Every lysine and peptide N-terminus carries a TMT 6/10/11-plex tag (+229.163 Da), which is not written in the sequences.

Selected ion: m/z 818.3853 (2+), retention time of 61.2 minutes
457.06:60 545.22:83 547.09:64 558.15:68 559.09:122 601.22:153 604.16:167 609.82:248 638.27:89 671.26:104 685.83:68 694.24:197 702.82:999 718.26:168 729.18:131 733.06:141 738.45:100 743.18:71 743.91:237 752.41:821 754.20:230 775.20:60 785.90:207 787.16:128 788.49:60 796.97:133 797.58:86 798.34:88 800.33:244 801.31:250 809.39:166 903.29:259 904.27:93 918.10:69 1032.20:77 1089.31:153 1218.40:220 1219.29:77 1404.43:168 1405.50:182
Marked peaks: {"y5": 547.09, "y6": 733.06, "y8": 918.10, "y9": 1032.20, "b3": 604.16, "b4": 718.26, "b5": 775.20, "b6": 903.29, "b7": 1089.31, "b8": 1218.40, "b10": 1404.43, "precursor-H2O 2+": 809.39, "b6 isotope": 904.27, "b8 isotope": 1219.29, "b10 isotope": 1405.50}
Candidate sequences:
1. M[+15.9949]NINGQWEGEVN	99%
Chemical formula: C66[13C]4H107N18[15N]O24S
Calculated mass: 1634.7562 Da
Error: -0.1 ppm
Share of listed intensity explained: 29%
Bonds covered: 7 of 11
Protein's organism: Homo sapiens
Precursor neutral mass: 1634.756 Da
Residues the ladder does not order: M1-I3, G9-E10, V11-N12

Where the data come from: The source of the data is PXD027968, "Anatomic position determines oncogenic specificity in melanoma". The biological material was derived from Homo sapiens. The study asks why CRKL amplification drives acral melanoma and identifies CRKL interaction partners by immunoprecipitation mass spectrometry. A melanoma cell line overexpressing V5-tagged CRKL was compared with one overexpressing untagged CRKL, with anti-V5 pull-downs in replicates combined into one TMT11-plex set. The sample: strain: WM3918; material: melanoma cells; genotype: CRKL overexpression; extract: anti-V5 immunoprecipitation; multiplexed groups: V5-tagged CRKL bait (6 replicates) and untagged CRKL control (5 replicates). The digest was prepared with trypsin. Data were collected with CID fragmentation on Orbitrap Fusion Lumos. Fragment m/z values are accurate only to about 0.5.